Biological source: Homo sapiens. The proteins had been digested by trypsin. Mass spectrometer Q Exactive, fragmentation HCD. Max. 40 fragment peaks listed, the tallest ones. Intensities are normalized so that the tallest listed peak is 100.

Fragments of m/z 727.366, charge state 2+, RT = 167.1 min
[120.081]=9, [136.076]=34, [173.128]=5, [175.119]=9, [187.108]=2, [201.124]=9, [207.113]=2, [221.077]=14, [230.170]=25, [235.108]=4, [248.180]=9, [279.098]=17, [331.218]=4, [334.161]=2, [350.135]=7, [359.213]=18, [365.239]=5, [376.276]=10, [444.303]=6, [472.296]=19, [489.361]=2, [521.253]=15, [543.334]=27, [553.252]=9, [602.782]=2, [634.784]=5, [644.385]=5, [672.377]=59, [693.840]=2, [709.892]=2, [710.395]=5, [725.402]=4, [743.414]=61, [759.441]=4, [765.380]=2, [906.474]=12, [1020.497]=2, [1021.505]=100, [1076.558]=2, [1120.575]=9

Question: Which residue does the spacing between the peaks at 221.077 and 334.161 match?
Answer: That is a gap of 113.084, so it matches leucine or isoleucine (L/I) (residue mass 113.084).

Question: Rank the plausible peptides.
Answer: (+229.16)-EIAEAYDVLSD
Estimated probability: 99%

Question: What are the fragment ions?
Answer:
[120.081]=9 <unassigned>, [136.076]=34 <Y immonium>, [173.128]=5 <LS-CO internal>, [175.119]=9 <unassigned>, [187.108]=2 <unassigned>, [201.124]=9 <LS internal>, [207.113]=2 <AY-CO internal>, [221.077]=14 <y2>, [230.170]=25 <intact tag>, [235.108]=4 <AY internal>, [248.180]=9 <unassigned>, [279.098]=17 <YD internal>, [331.218]=4 <a1>, [334.161]=2 <y3>, [350.135]=7 <AYD internal>, [359.213]=18 <b1>, [365.239]=5 <unassigned>, [376.276]=10 <unassigned>, [444.303]=6 <a2>, [472.296]=19 <b2>, [489.361]=2 <unassigned>, [521.253]=15 <unassigned>, [543.334]=27 <b3>, [553.252]=9 <unassigned>, [602.782]=2 <unassigned>, [634.784]=5 <unassigned>, [644.385]=5 <a4>, [672.377]=59 <b4>, [693.840]=2 <unassigned>, [709.892]=2 <unassigned>, [710.395]=5 <unassigned>, [725.402]=4 <b5-H2O>, [743.414]=61 <b5>, [759.441]=4 <unassigned>, [765.380]=2 <unassigned>, [906.474]=12 <b6>, [1020.497]=2 <unassigned>, [1021.505]=100 <b7>, [1076.558]=2 <unassigned>, [1120.575]=9 <b8>

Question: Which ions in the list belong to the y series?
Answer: y2 and y3.

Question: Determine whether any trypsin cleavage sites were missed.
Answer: No missed sites.

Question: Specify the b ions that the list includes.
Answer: b1, b2, b3, b4, b5, b6, b7 and b8.